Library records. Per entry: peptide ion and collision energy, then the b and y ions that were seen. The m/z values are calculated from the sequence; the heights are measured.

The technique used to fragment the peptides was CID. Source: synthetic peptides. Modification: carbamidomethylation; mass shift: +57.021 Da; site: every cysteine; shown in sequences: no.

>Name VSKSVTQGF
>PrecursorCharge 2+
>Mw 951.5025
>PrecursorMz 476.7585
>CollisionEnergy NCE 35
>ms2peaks
166.086 (39) (y1)
187.108 (23) (b2)
223.108 (59) (y2)
251.155 (2) (b5++)
301.679 (1) (b6++)
315.203 (19) (b3)
351.166 (30) (y3)
365.708 (3) (b7++)
383.708 (4) (y7++)
394.219 (22) (b8++)
402.235 (15) (b4)
427.224 (5) (y8++)
452.214 (100) (y4)
501.303 (84) (b5)
551.282 (14) (y5)
602.351 (39) (b6)
638.314 (34) (y6)
730.409 (83) (b7)
766.409 (70) (y7)
787.431 (46) (b8)
853.441 (37) (y8)
//

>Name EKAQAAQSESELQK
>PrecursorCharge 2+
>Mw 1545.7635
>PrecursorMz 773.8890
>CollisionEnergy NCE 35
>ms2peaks
258.145 (11) (b2)
275.171 (5) (y2)
329.182 (14) (b3)
364.190 (1) (b7++)
388.255 (15) (y3)
457.241 (5) (b4)
472.228 (1) (b9++)
474.735 (1) (y8++)
510.254 (15) (y9++)
515.744 (1) (b10++)
517.298 (8) (y4)
528.278 (7) (b5)
580.265 (1) (b11++)
599.315 (7) (b6)
604.330 (37) (y5)
609.802 (1) (y11++)
636.807 (4) (b12++)
645.320 (3) (y12++)
700.836 (4) (b13++)
709.368 (47) (y13++)
727.373 (12) (b7)
733.373 (17) (y6)
814.405 (5) (b8)
820.405 (80) (y7)
943.448 (11) (b9)
948.463 (45) (y8)
1019.500 (100) (y9)
1030.480 (5) (b10)
1090.537 (80) (y10)
1159.523 (13) (b11)
1218.596 (30) (y11)
1272.607 (17) (b12)
1289.633 (64) (y12)
1400.665 (14) (b13)
1417.728 (1) (y13)
//

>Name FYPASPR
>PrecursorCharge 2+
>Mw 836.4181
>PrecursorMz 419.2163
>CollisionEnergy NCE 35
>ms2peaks
175.119 (1) (y1)
264.150 (85) (y5++)
272.172 (1) (y2)
311.139 (60) (b2)
345.682 (1) (y6++)
359.204 (2) (y3)
408.192 (1) (b3)
430.241 (3) (y4)
479.229 (1) (b4)
527.294 (100) (y5)
566.261 (1) (b5)
663.314 (1) (b6)
690.357 (1) (y6)
//

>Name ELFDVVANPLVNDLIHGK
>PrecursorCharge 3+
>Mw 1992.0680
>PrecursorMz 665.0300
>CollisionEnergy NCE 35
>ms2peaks
204.134 (1) (y2)
243.134 (3) (b2)
341.193 (1) (y3)
390.202 (1) (b3)
398.719 (1) (y7++)
448.253 (1) (y8++)
454.277 (1) (y4)
504.795 (1) (y9++)
505.229 (2) (b4)
553.322 (3) (y10++)
567.361 (1) (y5)
604.298 (6) (b5)
610.343 (12) (y11++)
645.862 (67) (y12++)
682.388 (1) (y6)
695.396 (100) (y13++)
703.366 (2) (b6)
744.930 (25) (y14++)
774.403 (1) (b7)
796.431 (1) (y7)
802.444 (26) (y15++)
875.978 (33) (y16++)
888.446 (1) (b8)
895.478 (1) (b16++)
895.500 (1) (y8)
932.520 (1) (y17++)
1008.584 (1) (y9)
1098.583 (1) (b10)
1105.636 (1) (y10)
1219.679 (1) (y11)
1426.721 (1) (b13)
//

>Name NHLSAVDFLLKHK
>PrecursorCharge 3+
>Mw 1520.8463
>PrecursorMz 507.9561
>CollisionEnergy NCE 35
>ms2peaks
142.589 (1) (y2++)
147.113 (4) (y1)
183.100 (2) (b3++)
206.637 (1) (y3++)
226.616 (1) (b4++)
252.109 (71) (b2)
262.135 (3) (b5++)
263.179 (5) (y4++)
284.172 (26) (y2)
319.721 (5) (y5++)
365.193 (37) (b3)
369.182 (4) (b7++)
393.255 (81) (y6++)
412.267 (16) (y3)
450.769 (14) (y7++)
452.225 (11) (b4)
499.259 (61) (b9++)
500.303 (7) (y8++)
523.262 (9) (b5)
525.351 (34) (y4)
535.821 (6) (y9++)
555.801 (6) (b10++)
579.338 (40) (y10++)
619.848 (5) (b11++)
622.331 (23) (b6)
635.880 (100) (y11++)
638.435 (17) (y5)
688.378 (32) (b12++)
704.409 (10) (y12++)
737.358 (63) (b7)
785.503 (8) (y6)
884.426 (20) (b8)
900.530 (7) (y7)
997.510 (10) (b9)
999.599 (2) (y8)
1070.636 (1) (y9)
1110.594 (12) (b10)
1238.689 (3) (b11)
//